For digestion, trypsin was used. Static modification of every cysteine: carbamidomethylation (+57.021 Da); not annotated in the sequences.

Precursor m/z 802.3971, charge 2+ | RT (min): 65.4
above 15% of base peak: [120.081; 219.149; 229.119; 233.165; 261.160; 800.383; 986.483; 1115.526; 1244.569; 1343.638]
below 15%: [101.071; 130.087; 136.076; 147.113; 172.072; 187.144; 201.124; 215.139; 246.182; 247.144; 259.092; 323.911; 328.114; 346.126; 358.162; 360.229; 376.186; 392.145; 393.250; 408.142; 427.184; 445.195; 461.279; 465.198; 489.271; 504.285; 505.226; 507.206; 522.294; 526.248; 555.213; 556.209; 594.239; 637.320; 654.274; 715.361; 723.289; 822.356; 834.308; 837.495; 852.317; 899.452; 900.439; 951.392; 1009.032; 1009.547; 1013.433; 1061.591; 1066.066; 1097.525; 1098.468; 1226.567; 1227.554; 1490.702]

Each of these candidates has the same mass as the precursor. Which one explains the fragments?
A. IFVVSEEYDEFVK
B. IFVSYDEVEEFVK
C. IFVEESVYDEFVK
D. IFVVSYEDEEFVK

C, peptide IFVEESVYDEFVK. b and y ions with a match: 11 for A, 9 for B, 15 for C and 9 for D.

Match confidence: firm, 99%
Annotation:
- 147.113: y1 +K
- 246.182: y2 +V
- 393.250: y3 +F
- 522.294: y4 +E
- 637.320: y5 +D
- 800.383: y6 +Y
- 899.452: y7 +V
- 986.483: y8 +S
- 1115.526: y9 +E
- 1244.569: y10 +E
- 1343.638: y11 +V
- 1490.702: y12 +F
- 261.160: b2 +IF
- 360.229: b3 +V
- 489.271: b4 +E
- 130.087: y1-NH3
- 504.285: y4-H2O
- 1097.525: y9-H2O
- 1226.567: y10-H2O
- 1227.554: y10-NH3
- 233.165: a2
- 461.279: a4
- 201.124: internal VE-CO
- 219.149: internal FV-CO
- 229.119: internal VE
- 247.144: internal FV
- 259.092: internal EE
- 328.114: internal EES-H2O
- 346.126: internal EES
- 358.162: internal VEE
- 376.186: internal FVE
- 392.145: internal DEF
- 408.142: internal YDE
- 445.195: internal VEES
- 465.198: internal SVYD
- 505.226: internal FVEE
- 507.206: internal VYDE
- 555.213: internal YDEF
- 120.081: immonium F
- 136.076: immonium Y